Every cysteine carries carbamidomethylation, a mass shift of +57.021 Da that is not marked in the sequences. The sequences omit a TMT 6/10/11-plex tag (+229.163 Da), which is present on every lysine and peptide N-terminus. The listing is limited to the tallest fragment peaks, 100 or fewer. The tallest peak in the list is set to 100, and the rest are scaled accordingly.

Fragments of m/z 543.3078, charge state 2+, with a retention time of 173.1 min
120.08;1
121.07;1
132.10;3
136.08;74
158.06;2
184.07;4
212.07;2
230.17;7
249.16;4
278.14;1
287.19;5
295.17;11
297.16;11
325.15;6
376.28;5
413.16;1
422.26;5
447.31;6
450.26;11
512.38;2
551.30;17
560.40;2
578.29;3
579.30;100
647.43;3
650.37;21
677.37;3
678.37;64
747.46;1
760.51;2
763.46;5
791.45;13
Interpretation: GYEVIYL (confidence 0.99)
Modifications: only the fixed ones
Matched intensity: 85%
Cleavages seen: 6 of 6
Observed mass: 1084.601 Da
Specificity: one end was not made by the enzyme
Order taken from the database: none
Interpreted peaks: 579.30 -> b3+, 136.08 -> Y immonium, 678.37 -> b4+, 650.37 -> a4+, 551.30 -> a3+, 791.45 -> b5+, 450.26 -> b2+, 295.17 -> y2+, 230.17 -> intact tag, 287.19 -> b1+, 763.46 -> a5+, 422.26 -> a2+, 132.10 -> y1+

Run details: Organism(s): Homo sapiens. Sample details: material: lung tissue; clinical group: never-smoker lung adenocarcinoma without EGFR or ALK alteration; extract: tryptic peptides, high-pH reversed-phase fraction, global proteome; fraction: 13. Digestion was done with trypsin. For these measurements the instrument was Q Exactive and fragmentation was done by HCD.